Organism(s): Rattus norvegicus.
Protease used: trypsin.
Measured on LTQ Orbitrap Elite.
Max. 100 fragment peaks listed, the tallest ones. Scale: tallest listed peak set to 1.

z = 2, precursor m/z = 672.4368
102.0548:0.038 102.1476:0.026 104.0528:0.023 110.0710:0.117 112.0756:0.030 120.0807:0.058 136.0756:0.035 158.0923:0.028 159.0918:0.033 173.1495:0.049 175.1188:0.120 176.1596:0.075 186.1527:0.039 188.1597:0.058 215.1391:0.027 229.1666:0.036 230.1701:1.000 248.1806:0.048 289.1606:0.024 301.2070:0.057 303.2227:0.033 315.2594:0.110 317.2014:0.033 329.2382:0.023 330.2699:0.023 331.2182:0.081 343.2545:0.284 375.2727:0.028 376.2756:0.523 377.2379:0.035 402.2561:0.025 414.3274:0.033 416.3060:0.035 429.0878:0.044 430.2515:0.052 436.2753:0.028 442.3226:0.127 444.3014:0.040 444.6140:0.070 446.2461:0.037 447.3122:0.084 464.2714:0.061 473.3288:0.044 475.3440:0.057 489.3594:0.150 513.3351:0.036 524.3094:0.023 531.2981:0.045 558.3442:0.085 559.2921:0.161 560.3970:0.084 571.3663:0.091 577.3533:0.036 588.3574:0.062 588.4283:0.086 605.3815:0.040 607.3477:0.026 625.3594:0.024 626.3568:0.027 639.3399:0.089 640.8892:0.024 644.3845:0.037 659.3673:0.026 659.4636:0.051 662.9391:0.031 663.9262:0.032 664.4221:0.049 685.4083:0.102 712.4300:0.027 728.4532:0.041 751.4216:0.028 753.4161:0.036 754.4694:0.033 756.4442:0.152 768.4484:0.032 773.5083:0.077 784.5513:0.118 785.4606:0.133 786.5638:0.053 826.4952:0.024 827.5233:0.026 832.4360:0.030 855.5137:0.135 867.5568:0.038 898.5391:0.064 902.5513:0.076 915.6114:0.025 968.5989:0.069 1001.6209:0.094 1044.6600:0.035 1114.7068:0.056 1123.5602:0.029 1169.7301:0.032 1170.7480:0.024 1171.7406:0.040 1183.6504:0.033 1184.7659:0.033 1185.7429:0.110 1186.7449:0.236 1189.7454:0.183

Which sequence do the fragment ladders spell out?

The precursor m/z of 672.4368 at charge 2+ translates to a neutral mass of 1342.859 Da.

Beginning at water plus a proton (19.018), read the y ions from the C-terminus:
y1 376.2756: +357.2578 = K(+229.16)
y2 489.3594: +113.0838 = L/I
y3 588.4283: +99.0689 = V
y4 659.4636: +71.0353 = A
y5 773.5083: +114.0447 = N
y6 902.5513: +129.0430 = E
y7 1001.6209: +99.0696 = V
Spacing between the final y ion and MH+: 342.25 = L/I with the terminal +229.16

b series, read from the N-terminus, beginning at a proton (1.007):
b1 343.2545: +342.2472 = L/I with the terminal +229.16
b2 442.3226: +99.0681 = V
b3 571.3663: +129.0437 = E
b4 685.4083: +114.0420 = N
b5 756.4442: +71.0359 = A
b6 855.5137: +99.0695 = V
b7 968.5989: +113.0852 = L/I
Final b -> MH+ less water: 357.26 = K(+229.16)

Matched to (tmt)-LVENAVLK(tmt), 1342.859 Da calc. Note that the steps do not separate L from I.

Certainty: 0.99
Fragment assignments: 230.1701 [whole tag]; 376.2756 [y1]; 343.2545 [b1]; 756.4442 [b5]; 489.3594 [y2]; 855.5137 [b6]; 442.3226 [b2]; 315.2594 [a1]; 685.4083 [b4]; 1001.6209 [y7]; 571.3663 [b3]; 588.4283 [y3]; 773.5083 [y5]; 902.5513 [y6]; 968.5989 [b7]; 659.4636 [y4]; 664.4221 [prec-17(2+) iso1]; 728.4532 [a5]; 102.0548 [imm. E]; 414.3274 [a2]; 663.9262 [prec-17(2+)]; 827.5233 [a6]